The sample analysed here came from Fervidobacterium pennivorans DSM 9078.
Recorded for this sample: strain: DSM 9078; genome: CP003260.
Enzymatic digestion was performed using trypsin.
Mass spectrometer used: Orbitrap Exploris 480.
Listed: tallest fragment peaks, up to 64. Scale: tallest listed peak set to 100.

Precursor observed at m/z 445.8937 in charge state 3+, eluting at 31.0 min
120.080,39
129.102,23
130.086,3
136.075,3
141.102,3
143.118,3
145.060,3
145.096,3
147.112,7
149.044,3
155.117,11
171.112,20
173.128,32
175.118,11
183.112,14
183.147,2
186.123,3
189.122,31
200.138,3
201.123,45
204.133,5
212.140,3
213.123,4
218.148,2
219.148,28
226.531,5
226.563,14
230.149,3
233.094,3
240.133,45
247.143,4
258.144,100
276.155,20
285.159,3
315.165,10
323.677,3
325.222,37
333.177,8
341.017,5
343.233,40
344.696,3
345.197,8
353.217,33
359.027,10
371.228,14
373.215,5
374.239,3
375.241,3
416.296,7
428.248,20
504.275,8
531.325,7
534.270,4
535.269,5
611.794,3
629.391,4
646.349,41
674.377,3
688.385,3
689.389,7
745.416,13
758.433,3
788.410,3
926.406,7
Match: IPAKSDEFIC(+57.02)R
Confidence: low
Measured neutral mass: 1334.659 Da
Labelled peaks: 175.118 [y1], 926.406 [y7], 611.794 [y10++], 183.147 [a2], 120.080 [imm F]